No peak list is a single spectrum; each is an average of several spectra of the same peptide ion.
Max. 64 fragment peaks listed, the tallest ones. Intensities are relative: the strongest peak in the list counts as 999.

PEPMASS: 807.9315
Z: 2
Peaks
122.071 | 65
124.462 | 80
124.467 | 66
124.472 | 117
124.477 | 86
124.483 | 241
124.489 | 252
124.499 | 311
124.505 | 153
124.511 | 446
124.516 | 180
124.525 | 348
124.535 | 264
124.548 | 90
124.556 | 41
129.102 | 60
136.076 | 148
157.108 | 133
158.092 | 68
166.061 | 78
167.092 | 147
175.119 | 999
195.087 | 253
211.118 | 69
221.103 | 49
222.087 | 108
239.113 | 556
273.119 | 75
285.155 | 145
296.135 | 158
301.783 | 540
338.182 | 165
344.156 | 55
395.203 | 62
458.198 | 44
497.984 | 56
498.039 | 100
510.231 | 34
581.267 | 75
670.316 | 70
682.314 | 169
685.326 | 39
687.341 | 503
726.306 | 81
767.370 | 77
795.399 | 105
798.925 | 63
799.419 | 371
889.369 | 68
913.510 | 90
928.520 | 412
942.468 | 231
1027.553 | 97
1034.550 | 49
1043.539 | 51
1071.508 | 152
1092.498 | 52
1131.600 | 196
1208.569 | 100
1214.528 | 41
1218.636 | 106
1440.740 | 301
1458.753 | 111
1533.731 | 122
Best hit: RGLSASDLINLNADR
P(correct): 0.90
Also possible: -
Chemical formula: C66H115N23O24
Theoretical neutral mass: 1613.8485 Da
Matched intensity: 33%
Cleavages seen: 6 of 14
Annotated peaks: y1-H2O = 157.11 | y1-NH3 = 158.09 | y1 = 175.12 | y2-NH3 = 273.12 | y3-NH3 = 344.16 | y4-NH3 = 458.20 | b7-NH3 = 670.32 | y6-NH3 = 685.33 | b7 = 687.34 | precursor-H2O 2+ = 798.93 | precursor-NH3 2+ = 799.42 | b9 = 913.51 | y8 = 928.52 | b10 = 1027.55 | y9 = 1043.54 | b14 = 1440.74 | y14 = 1458.75

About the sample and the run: The sample was taken from Escherichia coli. The spectra were recorded with HCD fragmentation.